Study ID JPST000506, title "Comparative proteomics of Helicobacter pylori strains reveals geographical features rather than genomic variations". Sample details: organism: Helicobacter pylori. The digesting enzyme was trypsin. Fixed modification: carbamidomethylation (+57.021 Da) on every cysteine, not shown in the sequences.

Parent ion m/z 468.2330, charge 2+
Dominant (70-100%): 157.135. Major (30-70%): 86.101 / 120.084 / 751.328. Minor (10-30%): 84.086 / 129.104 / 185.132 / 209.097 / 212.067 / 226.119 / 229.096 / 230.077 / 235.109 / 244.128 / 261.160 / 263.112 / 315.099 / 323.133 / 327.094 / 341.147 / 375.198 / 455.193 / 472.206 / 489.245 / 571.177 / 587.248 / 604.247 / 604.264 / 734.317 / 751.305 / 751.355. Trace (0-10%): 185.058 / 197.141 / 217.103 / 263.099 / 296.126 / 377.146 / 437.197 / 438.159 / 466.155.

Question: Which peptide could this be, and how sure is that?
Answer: AIFDNNNK
Confidence in the match: confident

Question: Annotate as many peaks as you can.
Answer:
mz,ion
157.135,a2
751.328,y6
604.264,y5
489.245,y4
129.104,y1-H2O
244.128,y2-NH3
734.317,y6-NH3
185.132,b2
261.160,y2
587.248,y5-NH3
375.198,y3
377.146,int. FDN

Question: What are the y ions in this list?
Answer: y2, y3, y4, y5 and y6.